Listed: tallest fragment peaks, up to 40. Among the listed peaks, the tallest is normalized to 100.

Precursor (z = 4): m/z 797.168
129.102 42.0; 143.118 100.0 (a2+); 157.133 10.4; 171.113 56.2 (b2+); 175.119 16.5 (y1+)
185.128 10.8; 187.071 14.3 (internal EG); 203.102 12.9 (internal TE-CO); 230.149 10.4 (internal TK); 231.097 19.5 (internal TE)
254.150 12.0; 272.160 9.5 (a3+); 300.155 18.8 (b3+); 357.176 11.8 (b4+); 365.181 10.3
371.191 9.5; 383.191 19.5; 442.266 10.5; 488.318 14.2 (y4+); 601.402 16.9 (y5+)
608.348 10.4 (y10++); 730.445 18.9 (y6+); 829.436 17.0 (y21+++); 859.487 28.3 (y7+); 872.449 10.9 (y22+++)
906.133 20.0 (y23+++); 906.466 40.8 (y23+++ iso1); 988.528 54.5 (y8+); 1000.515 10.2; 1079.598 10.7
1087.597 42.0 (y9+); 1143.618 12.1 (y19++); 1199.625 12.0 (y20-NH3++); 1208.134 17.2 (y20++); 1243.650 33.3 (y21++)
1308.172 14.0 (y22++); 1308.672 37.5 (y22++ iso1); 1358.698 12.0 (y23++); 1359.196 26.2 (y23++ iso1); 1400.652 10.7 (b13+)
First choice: AVEGLTEAEEEELRAELTKVEEEIVTLR - confident
PTMs: none; Calculated monoisotopic mass: 3184.6351 Da; From protein: Tumor protein D54 (TPD52L2, O43399); Residues: 37-64; Stretches of unproven order: A1-V2, E10-L13, R14-T18, V25-L27

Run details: Taxonomy: Homo sapiens. Recorded for this sample: clinical group: histologically normal; time: fetal; material: testis; extract: basic reversed-phase peptide fractionation; method: basic reversed-phase fractionation, LTQ Orbitrap Elite; fraction: 23. Peptides were fragmented with HCD.